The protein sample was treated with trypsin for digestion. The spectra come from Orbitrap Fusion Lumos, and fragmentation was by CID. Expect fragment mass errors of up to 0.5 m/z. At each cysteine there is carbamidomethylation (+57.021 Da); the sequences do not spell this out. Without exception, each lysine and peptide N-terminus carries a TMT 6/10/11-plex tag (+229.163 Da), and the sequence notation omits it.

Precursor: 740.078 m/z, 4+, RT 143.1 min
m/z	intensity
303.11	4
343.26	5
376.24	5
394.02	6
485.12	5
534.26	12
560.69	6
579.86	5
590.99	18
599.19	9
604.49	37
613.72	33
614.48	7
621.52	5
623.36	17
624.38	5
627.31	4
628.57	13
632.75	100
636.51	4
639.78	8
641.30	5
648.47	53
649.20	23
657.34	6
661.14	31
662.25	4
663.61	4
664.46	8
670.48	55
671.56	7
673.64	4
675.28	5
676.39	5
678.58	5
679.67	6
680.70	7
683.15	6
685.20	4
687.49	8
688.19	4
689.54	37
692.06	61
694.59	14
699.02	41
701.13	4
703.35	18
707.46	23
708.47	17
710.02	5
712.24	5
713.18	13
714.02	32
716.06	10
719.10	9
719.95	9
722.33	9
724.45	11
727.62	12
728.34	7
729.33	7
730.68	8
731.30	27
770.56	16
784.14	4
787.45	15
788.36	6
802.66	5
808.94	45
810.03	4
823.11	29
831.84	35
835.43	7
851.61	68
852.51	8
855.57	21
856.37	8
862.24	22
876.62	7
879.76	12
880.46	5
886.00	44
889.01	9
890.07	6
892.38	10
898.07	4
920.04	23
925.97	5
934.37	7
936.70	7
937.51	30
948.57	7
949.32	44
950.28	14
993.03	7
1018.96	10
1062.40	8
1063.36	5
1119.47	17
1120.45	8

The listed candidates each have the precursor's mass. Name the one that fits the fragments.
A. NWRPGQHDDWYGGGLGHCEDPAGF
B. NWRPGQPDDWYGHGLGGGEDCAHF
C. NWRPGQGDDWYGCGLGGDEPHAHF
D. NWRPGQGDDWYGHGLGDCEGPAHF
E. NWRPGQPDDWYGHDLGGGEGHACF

Select B (NWRPGQPDDWYGHGLGGGEDCAHF). Looking at matched b and y ions, we get 10 for A, 33 for B, 13 for C, 16 for D and 23 for E.

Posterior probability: 0.99
Peak assignments:
- 303.11: y2
- 534.26: y4
- 649.20: y5
- 835.43: y7
- 892.38: y8
- 949.32: y9
- 1062.40: y10
- 1119.47: y11
- 657.34: y13^2+
- 831.84: y15^2+
- 590.99: b8^2+
- 648.47: b9^2+
- 851.61: b12^2+
- 920.04: b13^2+
- 613.72: b13^3+
- 948.57: b14^2+
- 632.75: b14^3+
- 670.48: b15^3+
- 689.54: b16^3+
- 727.62: b18^3+
- 770.56: b19^3+
- 808.94: b20^3+
- 862.24: b21^3+
- 886.00: b22^3+
- 823.11: b11^2+ or y15-H2O^2+
- 950.28: y9 iso1
- 1063.36: y10 iso1
- 1120.45: y11 iso1